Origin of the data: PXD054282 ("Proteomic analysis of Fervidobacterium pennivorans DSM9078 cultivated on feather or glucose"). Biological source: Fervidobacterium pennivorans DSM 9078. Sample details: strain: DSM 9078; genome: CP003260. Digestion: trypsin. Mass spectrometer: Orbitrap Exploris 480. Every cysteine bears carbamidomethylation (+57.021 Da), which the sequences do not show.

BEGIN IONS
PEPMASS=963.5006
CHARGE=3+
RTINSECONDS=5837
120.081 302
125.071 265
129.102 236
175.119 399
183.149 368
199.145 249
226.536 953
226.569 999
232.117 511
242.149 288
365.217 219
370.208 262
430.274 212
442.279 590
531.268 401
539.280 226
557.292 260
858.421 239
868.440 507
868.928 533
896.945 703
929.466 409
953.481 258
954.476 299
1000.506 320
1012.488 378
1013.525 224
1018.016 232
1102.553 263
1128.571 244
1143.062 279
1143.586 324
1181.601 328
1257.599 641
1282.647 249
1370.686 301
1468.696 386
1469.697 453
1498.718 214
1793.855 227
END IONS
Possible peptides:
* AIGAGLAMGIGAIGPGIGEGNVGAHAMDAIAR - 90%
Calculated mass: 2887.4797 Da
Share of listed intensity explained: 30%
Cleavages seen: 11 of 31
Protein: ATP synthase subunit c (atpE, H9UB90)
Protein positions: 22-53
Neutral mass: 2887.480 Da
Residues the ladder does not order: A1-G3, A4-G5, L6-M8, G9-A12, P15-I17, G18-E19, G20-V22, G23-D28, A29-A31
Identified fragments:
y1+	175.119
b3+	242.149
b5+	370.208
y4+	430.274
y18++	868.440
y19++	896.945
y20++	953.481
y10+	1012.488
y24++	1102.553
y13+	1282.647
y15+	1468.696
y15+ 13C	1469.697